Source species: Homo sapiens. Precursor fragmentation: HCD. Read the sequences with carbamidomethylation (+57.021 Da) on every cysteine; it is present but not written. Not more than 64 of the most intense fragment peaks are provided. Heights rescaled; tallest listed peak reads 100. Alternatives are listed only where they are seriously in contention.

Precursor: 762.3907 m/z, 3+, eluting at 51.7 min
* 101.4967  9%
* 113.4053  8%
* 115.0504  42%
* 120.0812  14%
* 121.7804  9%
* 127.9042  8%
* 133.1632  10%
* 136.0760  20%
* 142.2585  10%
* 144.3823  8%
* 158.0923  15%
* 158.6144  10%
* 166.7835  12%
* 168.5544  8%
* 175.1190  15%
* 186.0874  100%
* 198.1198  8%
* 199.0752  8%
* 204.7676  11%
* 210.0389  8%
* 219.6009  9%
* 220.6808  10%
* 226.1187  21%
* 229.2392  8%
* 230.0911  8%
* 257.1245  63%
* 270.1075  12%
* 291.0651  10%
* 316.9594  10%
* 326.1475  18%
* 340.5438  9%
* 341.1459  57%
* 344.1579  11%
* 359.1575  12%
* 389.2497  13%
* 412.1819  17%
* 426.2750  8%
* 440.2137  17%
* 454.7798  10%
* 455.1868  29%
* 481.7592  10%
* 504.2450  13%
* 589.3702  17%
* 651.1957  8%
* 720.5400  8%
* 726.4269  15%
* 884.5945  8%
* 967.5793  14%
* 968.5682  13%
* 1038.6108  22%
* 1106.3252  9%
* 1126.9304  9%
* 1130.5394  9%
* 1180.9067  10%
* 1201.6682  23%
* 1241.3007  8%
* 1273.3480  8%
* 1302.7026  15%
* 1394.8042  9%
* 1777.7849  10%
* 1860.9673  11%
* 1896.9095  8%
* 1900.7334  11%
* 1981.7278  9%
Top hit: [Carbamyl]-AAASEAPQDVTYAQLHSLTLR, 0.99
Mods: carbamylation on the N-terminus | Monoisotopic mass: 2284.1448 Da | Mass error: +2.4 ppm | Explained intensity: 57% | Neutral mass: 2284.150 Da
Annotation: 175.1190 (y1); 389.2497 (y3); 589.3702 (y5); 726.4269 (y6); 967.5793 (y8); 1038.6108 (y9); 1201.6682 (y10); 115.0504 (b1); 186.0874 (b2); 257.1245 (b3); 344.1579 (b4); 1896.9095 (b18); 326.1475 (b4-H2O); 455.1868 (b5-H2O); 158.0923 (a2); 226.1187 (int. PQ); 341.1459 (int. PQD); 359.1575 (int. AASE); 412.1819 (int. APQD); 440.2137 (int. PQDV); 136.0760 (immonium Y)